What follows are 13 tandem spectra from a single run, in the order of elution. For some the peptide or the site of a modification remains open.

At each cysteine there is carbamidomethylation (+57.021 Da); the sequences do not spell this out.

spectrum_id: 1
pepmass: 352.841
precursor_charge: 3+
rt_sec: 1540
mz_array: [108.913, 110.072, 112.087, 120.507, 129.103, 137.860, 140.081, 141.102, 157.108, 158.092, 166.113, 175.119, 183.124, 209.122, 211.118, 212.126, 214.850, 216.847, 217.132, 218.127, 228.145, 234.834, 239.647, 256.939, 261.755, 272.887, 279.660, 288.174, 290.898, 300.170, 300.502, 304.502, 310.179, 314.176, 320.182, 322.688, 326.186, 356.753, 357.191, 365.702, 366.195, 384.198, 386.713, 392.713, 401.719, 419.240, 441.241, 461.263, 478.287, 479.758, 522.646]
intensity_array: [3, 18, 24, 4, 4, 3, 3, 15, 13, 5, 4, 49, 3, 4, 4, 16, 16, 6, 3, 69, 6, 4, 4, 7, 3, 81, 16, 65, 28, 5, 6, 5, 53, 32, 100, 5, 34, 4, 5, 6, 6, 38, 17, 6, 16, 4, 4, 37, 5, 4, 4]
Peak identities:
175.119 → y1 +R
166.113 → y2^2 +R
478.287 → y3 +F
239.647 → y3^2
288.174 → y4^2 +P
228.145 → b2 +RA
158.092 → b3^2 +S
157.108 → y1-18
461.263 → y3-17
279.660 → y4-17^2
322.688 → y5-98^2
401.719 → y7-98^2
211.118 → b2-17
384.198 → b4-98
392.713 → b7-98^2
320.182 → precursor-98^3
112.087 → Imm-R-17
Possible peptides:
1. RASS[+79.9663]PFRR, probability 85%
2. RAS[+79.9663]SPFRR, probability 15%
Too few site-determining ions to place the modification firmly.
Order taken from the database: R1-A2

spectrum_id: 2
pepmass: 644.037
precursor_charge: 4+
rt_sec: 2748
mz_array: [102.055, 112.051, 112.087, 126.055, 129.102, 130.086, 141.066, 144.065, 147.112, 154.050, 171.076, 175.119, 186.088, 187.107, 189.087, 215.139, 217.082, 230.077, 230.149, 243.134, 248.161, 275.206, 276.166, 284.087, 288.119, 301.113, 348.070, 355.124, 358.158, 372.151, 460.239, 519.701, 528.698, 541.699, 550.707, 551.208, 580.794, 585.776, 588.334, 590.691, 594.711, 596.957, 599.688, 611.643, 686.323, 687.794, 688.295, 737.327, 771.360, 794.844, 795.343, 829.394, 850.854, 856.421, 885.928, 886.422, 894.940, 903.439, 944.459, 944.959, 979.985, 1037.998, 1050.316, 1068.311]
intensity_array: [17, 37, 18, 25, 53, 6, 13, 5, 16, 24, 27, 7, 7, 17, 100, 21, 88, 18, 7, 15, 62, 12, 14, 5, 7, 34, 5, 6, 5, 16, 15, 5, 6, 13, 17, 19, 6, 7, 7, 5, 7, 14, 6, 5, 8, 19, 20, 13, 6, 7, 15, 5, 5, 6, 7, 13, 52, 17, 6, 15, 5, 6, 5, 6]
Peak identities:
147.112 → y1 +K
248.161 → y2 +T
460.239 → y4 +PD
588.334 → y5 +K
903.439 → y8 +GEE
580.794 → y10^2 +EK
686.323 → y18^3
217.082 → b2 +SE
288.119 → b3 +A
129.102 → y1-18
130.086 → y1-17
230.149 → y2-18
829.394 → y7-17
886.422 → y8-17
894.940 → y16-98^2
944.459 → y17-98^2
979.985 → y18-98^2
189.087 → a2
301.113 → internal-AND
372.151 → internal-ANDA
102.055 → Imm-E
Possible peptides:
1. SEANDAVNS[+79.9663]STKEEKGEEKPDTK, probability 45%
2. SEANDAVNSS[+79.9663]TKEEKGEEKPDTK, probability 35%
3. SEANDAVNSST[+79.9663]KEEKGEEKPDTK, probability 20%
Too few site-determining ions to place the modification firmly.

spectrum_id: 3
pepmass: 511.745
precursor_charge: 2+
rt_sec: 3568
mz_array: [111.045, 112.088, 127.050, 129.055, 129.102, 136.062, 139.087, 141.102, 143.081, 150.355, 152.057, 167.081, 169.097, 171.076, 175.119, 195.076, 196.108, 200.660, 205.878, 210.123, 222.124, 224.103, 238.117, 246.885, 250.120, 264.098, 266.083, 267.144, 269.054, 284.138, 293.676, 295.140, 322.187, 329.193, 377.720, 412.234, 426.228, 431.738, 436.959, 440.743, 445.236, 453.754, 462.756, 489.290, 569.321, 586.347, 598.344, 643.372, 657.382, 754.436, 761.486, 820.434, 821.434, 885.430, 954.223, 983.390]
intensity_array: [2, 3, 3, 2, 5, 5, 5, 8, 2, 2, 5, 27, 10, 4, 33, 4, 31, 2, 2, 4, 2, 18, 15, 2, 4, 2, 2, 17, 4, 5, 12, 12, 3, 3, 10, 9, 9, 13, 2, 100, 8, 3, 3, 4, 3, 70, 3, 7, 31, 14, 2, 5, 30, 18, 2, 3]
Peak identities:
175.119 → y1 +R
489.290 → y3 +WK
586.347 → y4 +P
293.676 → y4^2
657.382 → y5 +A
329.193 → y5^2
754.436 → y6 +P
377.720 → y6^2
269.054 → b2 +TS[+79.9663]
569.321 → y4-17
412.234 → y7-98^2
171.076 → b2-98
462.756 → precursor-98^2
112.088 → Imm-R-17
Possible peptides:
1. TS[+79.9663]PAPWKR, probability 95%
Order taken from the database: T1-S2, W6-K7

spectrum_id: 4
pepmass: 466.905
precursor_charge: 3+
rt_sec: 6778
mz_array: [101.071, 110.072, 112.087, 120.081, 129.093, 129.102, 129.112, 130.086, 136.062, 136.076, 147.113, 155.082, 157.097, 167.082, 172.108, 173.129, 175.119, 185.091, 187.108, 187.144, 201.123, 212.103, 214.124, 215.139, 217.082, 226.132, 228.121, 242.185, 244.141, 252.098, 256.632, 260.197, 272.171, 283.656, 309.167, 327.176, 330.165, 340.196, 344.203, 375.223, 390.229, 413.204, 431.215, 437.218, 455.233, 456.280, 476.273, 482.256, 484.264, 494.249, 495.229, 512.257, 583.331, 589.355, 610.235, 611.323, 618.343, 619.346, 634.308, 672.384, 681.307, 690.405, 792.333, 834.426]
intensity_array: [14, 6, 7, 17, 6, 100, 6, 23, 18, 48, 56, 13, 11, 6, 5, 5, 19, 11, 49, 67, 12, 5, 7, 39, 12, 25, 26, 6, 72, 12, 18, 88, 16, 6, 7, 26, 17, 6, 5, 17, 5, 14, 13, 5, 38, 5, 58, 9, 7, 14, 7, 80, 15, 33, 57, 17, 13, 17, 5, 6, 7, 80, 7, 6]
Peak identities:
147.113 → y1 +K
260.197 → y2 +L
375.223 → y3 +D
476.273 → y4 +T
589.355 → y5 +L
690.405 → y6 +T
244.141 → b2 +RS
610.235 → b5 +T[+79.9663]QG
129.102 → y1-18
130.086 → y1-17
242.185 → y2-18
226.132 → b2-18
327.176 → b3-98
455.233 → b4-98
228.121 → b4-98^2
512.257 → b5-98
256.632 → b5-98^2
611.323 → b6-98
792.333 → b7-18
129.112 → a1
157.097 → internal-GV
173.129 → internal-VT-28
187.144 → internal-TL-28
201.123 → internal-VT
215.139 → internal-TL
217.082 → internal-TD
330.165 → internal-LTD
431.215 → internal-TLTD
101.071 → Imm-Q
112.087 → Imm-R-17
Possible peptides:
1. RST[+79.9663]QGVTLTDLK, probability 75%
2. RS[+79.9663]TQGVTLTDLK, probability 20%
Too few site-determining ions to place the modification firmly.

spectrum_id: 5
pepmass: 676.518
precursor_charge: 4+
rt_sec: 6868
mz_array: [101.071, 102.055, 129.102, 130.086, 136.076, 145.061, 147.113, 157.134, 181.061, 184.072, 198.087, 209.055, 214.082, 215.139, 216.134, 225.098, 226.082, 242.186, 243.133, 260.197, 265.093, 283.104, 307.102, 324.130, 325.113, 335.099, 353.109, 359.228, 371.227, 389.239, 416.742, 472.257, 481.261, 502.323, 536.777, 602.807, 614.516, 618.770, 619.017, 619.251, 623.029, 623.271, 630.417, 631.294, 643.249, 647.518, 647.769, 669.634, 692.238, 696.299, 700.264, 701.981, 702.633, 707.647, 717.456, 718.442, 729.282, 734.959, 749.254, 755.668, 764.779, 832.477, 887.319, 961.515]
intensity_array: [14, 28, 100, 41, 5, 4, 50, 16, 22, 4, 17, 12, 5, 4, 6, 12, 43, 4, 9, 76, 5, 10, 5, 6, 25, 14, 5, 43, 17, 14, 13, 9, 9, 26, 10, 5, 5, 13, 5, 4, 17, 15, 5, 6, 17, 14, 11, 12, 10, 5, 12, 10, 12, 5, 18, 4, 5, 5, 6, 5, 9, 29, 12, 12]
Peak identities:
147.113 → y1 +K
260.197 → y2 +L
389.239 → y3 +E
502.323 → y4 +I
630.417 → y5 +K
717.456 → y6 +S
359.228 → y6^2
832.477 → y7 +D
416.742 → y7^2
961.515 → y8 +E
481.261 → y8^2
602.807 → y10^2 +NE
129.102 → y1-18
130.086 → y1-17
242.186 → y2-18
371.227 → y3-18
472.257 → y8-18^2
536.777 → y9-18^2
225.098 → b2-18
226.082 → b2-17
283.104 → b3-17
101.071 → a1
215.139 → internal-IE-28
216.134 → internal-SK
243.133 → internal-IE
102.055 → Imm-E
136.076 → Imm-Y
Possible peptides:
1. QNGS[+79.9663]NDS[+79.9663]DRYSDNEEDSKIELK, probability 25%
2. QNGS[+79.9663]NDSDRYS[+79.9663]DNEEDSKIELK, probability 20%
3. QNGSNDS[+79.9663]DRYS[+79.9663]DNEEDSKIELK, probability 20%
4. QNGS[+79.9663]NDSDRY[+79.9663]SDNEEDSKIELK, probability 10%
Too few site-determining ions to place the modification firmly.

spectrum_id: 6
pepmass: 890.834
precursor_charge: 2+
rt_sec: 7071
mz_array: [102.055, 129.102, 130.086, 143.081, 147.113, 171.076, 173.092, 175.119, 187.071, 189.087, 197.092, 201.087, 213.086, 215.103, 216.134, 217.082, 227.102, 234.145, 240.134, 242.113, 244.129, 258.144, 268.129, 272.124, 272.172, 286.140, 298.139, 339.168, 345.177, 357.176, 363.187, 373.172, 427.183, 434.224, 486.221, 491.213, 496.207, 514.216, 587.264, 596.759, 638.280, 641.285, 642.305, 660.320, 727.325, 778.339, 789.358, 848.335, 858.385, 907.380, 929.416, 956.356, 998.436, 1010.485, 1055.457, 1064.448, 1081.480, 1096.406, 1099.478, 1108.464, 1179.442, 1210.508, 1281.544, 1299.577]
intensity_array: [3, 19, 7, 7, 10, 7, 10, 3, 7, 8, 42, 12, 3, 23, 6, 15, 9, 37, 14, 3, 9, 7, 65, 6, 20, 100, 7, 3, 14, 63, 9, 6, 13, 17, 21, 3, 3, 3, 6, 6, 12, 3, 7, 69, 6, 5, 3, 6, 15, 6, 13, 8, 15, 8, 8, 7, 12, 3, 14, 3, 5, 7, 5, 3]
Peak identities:
147.113 → y1 +K
234.145 → y2 +S
363.187 → y3 +E
434.224 → y4 +A
660.320 → y6 +PE
789.358 → y7 +E
956.356 → y8 +S[+79.9663]
215.103 → b2 +[+42.0106]-AT
286.140 → b3 +A
357.176 → b4 +A
486.221 → b5 +E
587.264 → b6 +T
129.102 → y1-18
130.086 → y1-17
216.134 → y2-18
345.177 → y3-18
642.305 → y6-18
858.385 → y8-98
929.416 → y9-98
197.092 → b2-18
268.129 → b3-18
339.168 → b4-18
727.325 → b8-98
258.144 → a3
143.081 → internal-AA
173.092 → internal-TA
189.087 → internal-ES-28
201.087 → internal-AE
217.082 → internal-ES
227.102 → internal-EP
244.129 → internal-TAA
272.124 → internal-AAE
298.139 → internal-PEA
373.172 → internal-TAAE
427.183 → internal-EPEA
514.216 → internal-PEAES
102.055 → Imm-E
Possible peptides:
1. [+42.0106]-ATAAETS[+79.9663]AS[+79.9663]EPEAESK, probability 90%
2. [+42.0106]-ATAAET[+79.9663]SAS[+79.9663]EPEAESK, probability 10%
Too few site-determining ions to place the modification firmly.
Order taken from the database: A1-T2, S7-A8, P11-E12

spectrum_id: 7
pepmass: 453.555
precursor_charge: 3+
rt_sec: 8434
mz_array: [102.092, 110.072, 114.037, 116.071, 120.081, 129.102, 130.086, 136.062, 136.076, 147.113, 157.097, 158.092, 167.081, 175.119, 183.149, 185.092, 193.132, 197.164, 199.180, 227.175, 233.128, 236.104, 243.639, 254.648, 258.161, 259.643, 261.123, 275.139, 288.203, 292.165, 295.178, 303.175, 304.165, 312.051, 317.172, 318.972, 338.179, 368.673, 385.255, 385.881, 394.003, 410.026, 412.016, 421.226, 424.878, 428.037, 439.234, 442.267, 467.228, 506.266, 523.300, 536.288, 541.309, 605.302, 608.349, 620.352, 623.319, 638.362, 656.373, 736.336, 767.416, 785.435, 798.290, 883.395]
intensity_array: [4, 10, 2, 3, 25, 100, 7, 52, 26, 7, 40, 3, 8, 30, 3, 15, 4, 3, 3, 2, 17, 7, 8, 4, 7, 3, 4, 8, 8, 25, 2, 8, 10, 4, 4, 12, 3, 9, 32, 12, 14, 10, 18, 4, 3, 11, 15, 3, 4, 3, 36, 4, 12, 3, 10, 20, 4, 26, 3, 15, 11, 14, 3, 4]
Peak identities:
175.119 → y1 +R
288.203 → y2 +L
385.255 → y3 +P
193.132 → y3^2
736.336 → y6 +PSS[+79.9663]
368.673 → y6^2
185.092 → b2 +SP
623.319 → b5 +YKF
158.092 → y1-17
541.309 → y5-98
638.362 → y6-98
785.435 → y7-98
167.081 → b2-18
605.302 → b5-18
157.097 → a2
439.234 → internal-YKF
536.288 → internal-PYKF
120.081 → Imm-F
136.076 → Imm-Y
Possible peptides:
1. SPYKFPSS[+79.9663]PLR, probability 75%
2. SPYKFPS[+79.9663]SPLR, probability 25%
Too few site-determining ions to place the modification firmly.

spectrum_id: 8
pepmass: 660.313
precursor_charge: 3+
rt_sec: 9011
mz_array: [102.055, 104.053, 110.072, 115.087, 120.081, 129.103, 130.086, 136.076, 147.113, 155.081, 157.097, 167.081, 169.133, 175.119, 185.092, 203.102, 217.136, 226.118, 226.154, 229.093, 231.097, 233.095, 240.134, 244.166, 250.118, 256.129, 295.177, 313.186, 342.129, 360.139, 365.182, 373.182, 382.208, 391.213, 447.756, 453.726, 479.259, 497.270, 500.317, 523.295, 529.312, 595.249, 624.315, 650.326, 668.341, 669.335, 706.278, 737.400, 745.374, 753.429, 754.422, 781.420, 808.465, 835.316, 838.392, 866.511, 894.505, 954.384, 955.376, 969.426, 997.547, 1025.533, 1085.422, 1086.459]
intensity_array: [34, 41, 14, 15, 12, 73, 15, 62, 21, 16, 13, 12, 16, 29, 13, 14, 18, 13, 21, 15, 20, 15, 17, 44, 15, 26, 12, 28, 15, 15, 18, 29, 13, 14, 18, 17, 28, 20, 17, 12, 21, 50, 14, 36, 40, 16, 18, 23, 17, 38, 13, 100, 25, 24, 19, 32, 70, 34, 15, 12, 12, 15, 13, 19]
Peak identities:
147.113 → y1 +K
244.166 → y2 +P
595.249 → y5 +PSS[+79.9663]
954.384 → y8 +TEE
1085.422 → y9 +M
373.182 → b3 +SER
668.341 → b6 +PPT
781.420 → b7 +I
391.213 → b7^2
894.505 → b8 +L
447.756 → b8^2
129.103 → y1-18
130.086 → y1-17
226.154 → y2-18
313.186 → y3-98
157.097 → y3-98^2
497.270 → y5-98
706.278 → y6-18
835.316 → y7-18
650.326 → b6-18
382.208 → b7-18^2
753.429 → a7
866.511 → a8
167.081 → internal-PS-18
185.092 → internal-PS
203.102 → internal-TE-28
231.097 → internal-TE
233.095 → internal-MT
342.129 → internal-TEE-18
360.139 → internal-TEE
102.055 → Imm-E
104.053 → Imm-M
Possible peptides:
1. SERPPTILMTEEPSS[+79.9663]PK, probability 95%
Order taken from the database: S1-R3, P4-T6, T10-E12, P13-S15

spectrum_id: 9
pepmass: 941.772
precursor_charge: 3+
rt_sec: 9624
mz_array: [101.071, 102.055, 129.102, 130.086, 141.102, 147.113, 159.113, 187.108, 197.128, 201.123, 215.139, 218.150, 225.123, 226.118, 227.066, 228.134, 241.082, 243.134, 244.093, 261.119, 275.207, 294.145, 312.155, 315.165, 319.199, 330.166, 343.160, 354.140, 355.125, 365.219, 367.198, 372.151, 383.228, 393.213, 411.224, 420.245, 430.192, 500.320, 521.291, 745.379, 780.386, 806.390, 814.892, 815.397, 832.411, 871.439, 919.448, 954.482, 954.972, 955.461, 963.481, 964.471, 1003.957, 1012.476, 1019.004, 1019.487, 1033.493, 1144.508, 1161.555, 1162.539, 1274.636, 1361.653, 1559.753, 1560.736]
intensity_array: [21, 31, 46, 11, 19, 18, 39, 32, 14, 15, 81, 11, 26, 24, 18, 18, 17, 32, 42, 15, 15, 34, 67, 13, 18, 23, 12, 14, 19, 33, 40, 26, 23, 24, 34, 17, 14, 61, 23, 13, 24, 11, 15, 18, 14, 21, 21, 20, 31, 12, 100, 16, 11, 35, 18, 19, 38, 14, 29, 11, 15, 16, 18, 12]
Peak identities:
147.113 → y1 +K
218.150 → y2 +A
319.199 → y3 +T
420.245 → y4 +T
521.291 → y5 +T
745.379 → y7 +SH
832.411 → y8 +S
919.448 → y9 +S
1033.493 → y10 +N
1161.555 → y11 +Q
1274.636 → y12 +L
1361.653 → y13 +S
1559.753 → y15 +PT
780.386 → y15^2
1012.476 → y19^2
243.134 → b2 +EL
330.166 → b3 +S
129.102 → y1-18
130.086 → y1-17
201.123 → y2-17
815.397 → y8-17
1144.508 → y11-17
814.892 → y16-98^2
871.439 → y17-98^2
963.481 → y19-98^2
1003.957 → y19-17^2
225.123 → b2-18
312.155 → b3-18
411.224 → b4-18
102.055 → a1
215.139 → a2
159.113 → internal-SV-28
187.108 → internal-SV
226.118 → internal-QP
228.134 → internal-VQ
244.093 → internal-QD
315.165 → internal-SVQ
343.160 → internal-VQD
372.151 → internal-QDQ
430.192 → internal-SVQD
101.071 → Imm-Q
Possible peptides:
1. ELSVQDQPSLS[+79.9663]PTSLQNSSSHTTTAK, probability 98%
Order taken from the database: E1-L2, V4-Q7, P8-S11, P12-T13, S20-H21

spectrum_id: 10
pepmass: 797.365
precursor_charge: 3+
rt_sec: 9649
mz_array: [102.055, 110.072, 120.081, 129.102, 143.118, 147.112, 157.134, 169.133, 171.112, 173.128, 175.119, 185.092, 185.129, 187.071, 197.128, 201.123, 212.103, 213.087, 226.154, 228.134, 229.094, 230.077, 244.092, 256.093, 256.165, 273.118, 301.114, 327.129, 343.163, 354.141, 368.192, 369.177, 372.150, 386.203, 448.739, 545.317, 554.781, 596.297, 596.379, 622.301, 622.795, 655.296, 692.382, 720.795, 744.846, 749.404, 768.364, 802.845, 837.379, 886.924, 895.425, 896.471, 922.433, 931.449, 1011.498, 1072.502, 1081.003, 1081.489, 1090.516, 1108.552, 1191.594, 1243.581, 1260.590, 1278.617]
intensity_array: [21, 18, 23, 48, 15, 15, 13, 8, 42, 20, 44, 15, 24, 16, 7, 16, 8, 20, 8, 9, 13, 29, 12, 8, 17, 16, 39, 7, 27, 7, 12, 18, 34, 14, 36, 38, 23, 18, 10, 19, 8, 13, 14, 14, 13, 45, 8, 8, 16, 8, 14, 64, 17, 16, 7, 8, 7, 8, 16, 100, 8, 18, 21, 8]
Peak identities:
175.119 → y1 +R
545.317 → y5
692.382 → y6 +F
749.404 → y7 +G
896.471 → y8 +F
448.739 → y8^2
1011.498 → y9 +D
1108.552 → y10 +P
554.781 → y10^2
802.845 → y14^2
171.112 → b2 +IG
228.134 → b3 +G
343.163 → b4 +D
1191.594 → y11-98
596.297 → y11-98^2
1278.617 → y12-98
143.118 → a2
173.128 → internal-TV-28
185.092 → internal-PD-28
187.071 → internal-DA
201.123 → internal-TV
213.087 → internal-PD
229.094 → internal-NN
230.077 → internal-GGD
244.092 → internal-GDA
301.114 → internal-GGDA
120.081 → Imm-F
Possible peptides:
1. IGGDAATTVNNST[+79.9663]PDFGFGGQKR, probability 95%
Order taken from the database: I1-G2, A5-V9, N10-T13, G19-K22

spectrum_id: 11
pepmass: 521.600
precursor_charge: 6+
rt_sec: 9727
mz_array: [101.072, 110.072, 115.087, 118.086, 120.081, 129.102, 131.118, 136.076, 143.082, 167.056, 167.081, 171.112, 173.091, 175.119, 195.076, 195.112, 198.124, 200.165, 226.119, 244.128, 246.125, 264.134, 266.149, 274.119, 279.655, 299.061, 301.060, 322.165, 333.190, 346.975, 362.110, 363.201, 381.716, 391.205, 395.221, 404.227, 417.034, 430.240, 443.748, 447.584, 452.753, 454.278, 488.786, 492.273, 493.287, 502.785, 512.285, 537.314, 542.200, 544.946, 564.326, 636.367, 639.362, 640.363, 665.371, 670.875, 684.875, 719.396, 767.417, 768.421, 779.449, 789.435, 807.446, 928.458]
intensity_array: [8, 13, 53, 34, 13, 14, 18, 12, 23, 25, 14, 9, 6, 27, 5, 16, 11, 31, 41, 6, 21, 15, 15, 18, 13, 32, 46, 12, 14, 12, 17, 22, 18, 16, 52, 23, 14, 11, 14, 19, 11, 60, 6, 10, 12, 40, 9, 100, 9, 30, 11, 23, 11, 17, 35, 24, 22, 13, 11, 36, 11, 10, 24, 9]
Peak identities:
175.119 → y1 +R
454.278 → y8^2
391.205 → y10^3 +PS[+79.9663]
143.082 → b2 +AA
244.128 → b3 +T
639.362 → b7
807.446 → b9 +PA
404.227 → b9^2
452.753 → b10^2 +P
488.786 → y9-98^2
537.314 → y10-98^2
636.367 → y12-98^2
226.119 → b3-18
789.435 → b9-18
395.221 → b9-18^2
443.748 → b10-18^2
492.273 → b11-18^2
115.087 → a2
779.449 → a9
266.149 → internal-PPA
362.110 → internal-PPS[+79.9663]
363.201 → internal-PPAP
101.072 → Imm-Q
Possible peptides:
1. AATAARPPAPPPAPQPPS[+79.9663]PTPS[+79.9663]PPRPTLAR, probability 85%
Order taken from the database: A4-P7, P8-A9, P11-T20, P21-S22, P23-A29

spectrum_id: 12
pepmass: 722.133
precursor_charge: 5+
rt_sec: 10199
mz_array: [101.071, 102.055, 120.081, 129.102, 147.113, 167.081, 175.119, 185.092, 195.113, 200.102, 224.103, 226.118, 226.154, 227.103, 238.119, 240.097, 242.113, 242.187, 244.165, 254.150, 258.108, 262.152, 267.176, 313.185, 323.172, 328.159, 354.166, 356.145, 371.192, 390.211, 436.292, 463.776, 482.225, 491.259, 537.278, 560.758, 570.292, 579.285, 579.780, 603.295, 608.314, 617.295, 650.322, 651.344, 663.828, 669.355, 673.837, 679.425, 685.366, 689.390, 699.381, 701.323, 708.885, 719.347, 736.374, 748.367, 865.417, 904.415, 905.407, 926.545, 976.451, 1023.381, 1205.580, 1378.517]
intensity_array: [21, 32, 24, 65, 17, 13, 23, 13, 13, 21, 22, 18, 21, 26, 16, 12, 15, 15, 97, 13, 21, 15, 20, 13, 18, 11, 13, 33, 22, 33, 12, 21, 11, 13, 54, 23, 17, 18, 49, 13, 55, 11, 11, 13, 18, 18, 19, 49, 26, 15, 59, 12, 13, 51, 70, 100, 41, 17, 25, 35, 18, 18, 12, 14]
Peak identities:
175.119 → y1 +R
262.152 → y2 +S
390.211 → y3 +Q
537.278 → y4 +F
608.314 → y5 +A
736.374 → y7 +GA
865.417 → y8 +E
1205.580 → y12
603.295 → y12^2
242.187 → b2 +KL
436.292 → b4 +PP
267.176 → b5^2 +P
926.545 → b9
463.776 → b9^2
719.347 → y7-17
200.102 → internal-GAA
224.103 → internal-PSG-18
240.097 → internal-EGA-18
242.113 → internal-PSG
258.108 → internal-EGA
323.172 → internal-PPQ
356.145 → internal-PEE
491.259 → internal-PPPQA
101.071 → Imm-Q
102.055 → Imm-E
120.081 → Imm-F
Possible peptides:
1. KLPPPPPQAPPEEENES[+79.9663]EPEEPSGVEGAAFQSR, probability 90%
Order taken from the database: K1-L2, P6-A9, P10-E21, P22-V25, G27-A28

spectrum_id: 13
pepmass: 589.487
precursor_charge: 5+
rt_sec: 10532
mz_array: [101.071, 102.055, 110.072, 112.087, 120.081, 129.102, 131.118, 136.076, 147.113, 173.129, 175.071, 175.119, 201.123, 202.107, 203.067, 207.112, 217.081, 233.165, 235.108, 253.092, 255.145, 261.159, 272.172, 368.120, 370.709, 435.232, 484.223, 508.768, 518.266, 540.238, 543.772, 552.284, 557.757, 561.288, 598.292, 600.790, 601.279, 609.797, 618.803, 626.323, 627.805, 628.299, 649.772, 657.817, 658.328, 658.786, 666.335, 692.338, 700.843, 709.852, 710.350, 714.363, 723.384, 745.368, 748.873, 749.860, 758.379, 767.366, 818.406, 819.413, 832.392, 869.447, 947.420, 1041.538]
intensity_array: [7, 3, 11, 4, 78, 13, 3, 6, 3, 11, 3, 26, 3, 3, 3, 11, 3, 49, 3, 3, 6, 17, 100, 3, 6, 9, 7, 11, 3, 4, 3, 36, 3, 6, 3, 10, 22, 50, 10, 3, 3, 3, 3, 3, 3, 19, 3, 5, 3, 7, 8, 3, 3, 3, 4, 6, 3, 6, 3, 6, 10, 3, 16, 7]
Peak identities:
175.119 → y1 +R
272.172 → y2 +P
484.223 → y7^2
557.757 → y8^2 +F
601.279 → y9^2 +S
658.786 → y10^2 +D
261.159 → b2 +LF
626.323 → b5 +LDH
869.447 → b7 +DK
435.232 → b7^2
714.363 → b12^2
255.145 → y2-17
370.709 → y6-98^2
508.768 → y8-98^2
552.284 → y9-98^2
609.797 → y10-98^2
649.772 → y10-18^2
666.335 → y11-98^2
709.852 → y12-98^2
767.366 → y13-98^2
748.873 → b13-18^2
233.165 → a2
173.129 → internal-SI-28
175.071 → internal-DS-28
201.123 → internal-SI
203.067 → internal-DS
207.112 → internal-SF-28
217.081 → internal-TD
235.108 → internal-SF
253.092 → internal-DH
368.120 → internal-DHD
101.071 → Imm-Q
102.055 → Imm-E
110.072 → Imm-H
112.087 → Imm-R-17
120.081 → Imm-F
710.350 → y12-98^2+i
Possible peptides:
1. LFLDHDKTLQTDSIDSFETQRT[+79.9663]PR, probability 85%
2. LFLDHDKTLQTDSIDSFET[+79.9663]QRTPR, probability 10%
Too few site-determining ions to place the modification firmly.
Order taken from the database: L1-F2, L3-H5, D6-K7, T8-D12, S13-I14, E18-T22

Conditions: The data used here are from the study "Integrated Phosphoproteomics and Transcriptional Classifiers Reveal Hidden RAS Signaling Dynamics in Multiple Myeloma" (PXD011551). The analysed material came from Homo sapiens. The sample: health: multiple myeloma; strain: AMO-1; extract: phosphopeptide enrichment (Fe3+-IMAC). Cleavage enzyme: trypsin. The spectra come from Q Exactive Plus, and fragmentation was by HCD.